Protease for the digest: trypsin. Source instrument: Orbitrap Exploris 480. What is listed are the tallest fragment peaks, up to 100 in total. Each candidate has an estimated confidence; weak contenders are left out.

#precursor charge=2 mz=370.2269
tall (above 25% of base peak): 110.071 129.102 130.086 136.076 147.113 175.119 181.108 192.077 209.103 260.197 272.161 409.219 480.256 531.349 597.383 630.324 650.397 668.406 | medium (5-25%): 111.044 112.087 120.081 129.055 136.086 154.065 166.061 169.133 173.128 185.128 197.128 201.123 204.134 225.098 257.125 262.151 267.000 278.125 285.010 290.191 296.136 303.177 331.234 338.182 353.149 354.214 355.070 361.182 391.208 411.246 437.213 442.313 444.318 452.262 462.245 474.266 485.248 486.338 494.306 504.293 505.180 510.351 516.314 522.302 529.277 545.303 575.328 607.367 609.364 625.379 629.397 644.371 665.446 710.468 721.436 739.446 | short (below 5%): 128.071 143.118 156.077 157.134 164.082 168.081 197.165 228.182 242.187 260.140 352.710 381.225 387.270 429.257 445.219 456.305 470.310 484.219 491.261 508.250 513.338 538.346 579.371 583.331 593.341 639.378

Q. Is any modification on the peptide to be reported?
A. No, none to report.

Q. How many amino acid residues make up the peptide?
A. Residues: 7.

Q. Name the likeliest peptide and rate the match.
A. AHSIALK
Probability: 0.99

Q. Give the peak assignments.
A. 668.406 [y6], 209.103 [b2], 129.102 [y1-H2O], 531.349 [y5], 147.113 [y1], 130.086 [y1-NH3], 110.071 [imm(H)], 480.256 [b5], 272.161 [internal-SIA], 409.219 [b4], 181.108 [a2], 650.397 [y6-H2O], 260.197 [y2], 331.234 [y3], 296.136 [b3], 462.245 [b5-H2O], 391.208 [b4-H2O], 201.123 [internal-SI], 739.446 [p], 225.098 [internal-HS], 173.128 [internal-SI-CO], 278.125 [b3-H2O], 575.328 [b6-H2O], 452.262 [a5], 185.128 [internal-IA], 444.318 [y4], 338.182 [internal-HSI], 242.187 [y2-H2O], 381.225 [a4], 593.341 [b6], 157.134 [internal-IA-CO], 513.338 [y5-H2O]